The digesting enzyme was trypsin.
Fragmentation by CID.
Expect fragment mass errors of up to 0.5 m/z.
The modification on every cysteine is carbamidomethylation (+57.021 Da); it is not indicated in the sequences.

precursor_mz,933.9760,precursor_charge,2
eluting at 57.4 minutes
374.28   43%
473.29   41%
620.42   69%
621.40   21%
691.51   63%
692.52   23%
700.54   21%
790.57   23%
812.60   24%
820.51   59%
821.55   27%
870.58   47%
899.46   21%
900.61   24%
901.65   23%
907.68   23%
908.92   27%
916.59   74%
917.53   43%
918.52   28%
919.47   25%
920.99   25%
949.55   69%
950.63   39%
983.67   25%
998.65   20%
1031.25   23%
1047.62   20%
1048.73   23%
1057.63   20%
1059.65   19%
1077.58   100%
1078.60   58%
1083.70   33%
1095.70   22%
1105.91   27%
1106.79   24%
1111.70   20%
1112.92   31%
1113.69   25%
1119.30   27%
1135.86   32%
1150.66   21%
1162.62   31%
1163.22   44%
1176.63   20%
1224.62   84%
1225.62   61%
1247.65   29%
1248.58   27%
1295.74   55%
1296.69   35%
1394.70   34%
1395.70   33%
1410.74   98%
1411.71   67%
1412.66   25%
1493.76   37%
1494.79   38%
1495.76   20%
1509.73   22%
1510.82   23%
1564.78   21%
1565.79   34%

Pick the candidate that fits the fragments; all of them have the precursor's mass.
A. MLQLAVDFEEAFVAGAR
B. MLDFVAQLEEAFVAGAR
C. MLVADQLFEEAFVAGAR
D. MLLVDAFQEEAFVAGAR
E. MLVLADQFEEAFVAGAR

The answer is MLLVDAFQEEAFVAGAR, option D. Tally of matched b and y ions: 14 for A, 13 for B, 13 for C, 19 for D and 15 for E.

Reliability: almost certain, 99%
Fragment matches: 374.28 is y4, 473.29 is y5, 620.42 is y6, 621.40 is y6+i, 691.51 is y7, 692.52 is y7+i, 790.57 is b7, 820.51 is y8, 821.55 is y8+i, 900.61 is b8-H2O, 949.55 is y9, 950.63 is y9+i, 1047.62 is b9, 1059.65 is y10-H2O, 1077.58 is y10, 1078.60 is y10+i, 1176.63 is b10, 1224.62 is y11, 1225.62 is y11+i, 1247.65 is b11, 1248.58 is b11+i, 1295.74 is y12, 1296.69 is y12+i, 1394.70 is b12, 1395.70 is b12+i, 1410.74 is y13, 1411.71 is y13+i, 1493.76 is b13, 1494.79 is b13+i, 1509.73 is y14, 1510.82 is y14+i, 1564.78 is b14